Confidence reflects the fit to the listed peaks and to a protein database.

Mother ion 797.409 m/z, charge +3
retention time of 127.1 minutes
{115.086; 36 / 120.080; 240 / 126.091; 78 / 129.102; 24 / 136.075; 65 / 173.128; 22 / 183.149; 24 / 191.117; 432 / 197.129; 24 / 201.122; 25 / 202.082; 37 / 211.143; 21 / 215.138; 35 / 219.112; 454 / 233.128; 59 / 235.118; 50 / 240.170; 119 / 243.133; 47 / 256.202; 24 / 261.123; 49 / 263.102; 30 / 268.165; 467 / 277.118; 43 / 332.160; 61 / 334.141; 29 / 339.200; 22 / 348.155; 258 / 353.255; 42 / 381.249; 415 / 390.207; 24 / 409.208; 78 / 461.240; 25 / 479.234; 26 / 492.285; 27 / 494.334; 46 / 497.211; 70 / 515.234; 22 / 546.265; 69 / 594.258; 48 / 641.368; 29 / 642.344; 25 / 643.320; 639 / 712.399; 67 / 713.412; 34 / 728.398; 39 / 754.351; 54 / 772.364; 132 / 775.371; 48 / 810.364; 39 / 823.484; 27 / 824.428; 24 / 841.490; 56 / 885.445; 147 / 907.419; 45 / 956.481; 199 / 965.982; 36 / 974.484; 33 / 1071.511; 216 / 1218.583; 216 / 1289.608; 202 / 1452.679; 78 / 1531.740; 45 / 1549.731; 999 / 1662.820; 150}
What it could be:
- AFELPK(+42.01)LPYAFDALEPHFDK - confident
Formula: C116H164N24O31 | Backbone bonds with an ion: 15 of 19 | Protein match: Superoxide dismutase [Mn/Fe] 1 (sodA, P0A0J1) | Organism: Staphylococcus aureus | Precursor neutral mass: 2389.205 Da
Peak assignments: 120.080 -> immonium F, 126.091 -> immonium K(ac)-NH3, 129.102 -> y_1-H2O, 136.075 -> immonium Y, 183.149 -> int LP-CO, 191.117 -> a_2, 211.143 -> int LP, 215.138 -> int EL-CO, 219.112 -> b_2, 233.128 -> int PY-CO, 235.118 -> int PH, 240.170 -> int PK(+42.01)-CO, 243.133 -> int EL, 261.123 -> int PY, 263.102 -> int FD, 268.165 -> int PK(+42.01), 277.118 -> int FE, 332.160 -> int PYA, 334.141 -> int AFD, 348.155 -> b_3, 381.249 -> int LPK(+42.01), 409.208 -> y_3, 461.240 -> b_4, 494.334 -> int LPK(+42.01)L, 497.211 -> int PHFD, 546.265 -> y_4, 594.258 -> int PYAFD, 641.368 -> int PK(+42.01)LPY, 643.320 -> y_5, 712.399 -> int PK(+42.01)LPYA, 728.398 -> b_6, 754.351 -> y_6-H2O, 772.364 -> y_6, 775.371 -> y_13(2+), 841.490 -> b_7, 885.445 -> y_7, 956.481 -> y_8, 1071.511 -> y_9, 1218.583 -> y_10, 1289.608 -> y_11, 1452.679 -> y_12, 1531.740 -> y_13-H2O, 1549.731 -> y_13, 1662.820 -> y_14

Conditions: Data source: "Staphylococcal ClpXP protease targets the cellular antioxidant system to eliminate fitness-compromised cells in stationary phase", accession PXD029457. Organism of origin: Staphylococcus aureus. The study asks how Staphylococcus aureus maintains population fitness in stationary phase after growth with excess glucose, proposing that acetate-induced protein damage triggers ClpXP-dependent cell death by degrading antioxidant capacity. Proteomes of a clpP mutant and wild type were compared in stationary phase, with three biological replicates per group. Protease for the digest: trypsin. Acquisition instrument: Orbitrap Fusion Lumos.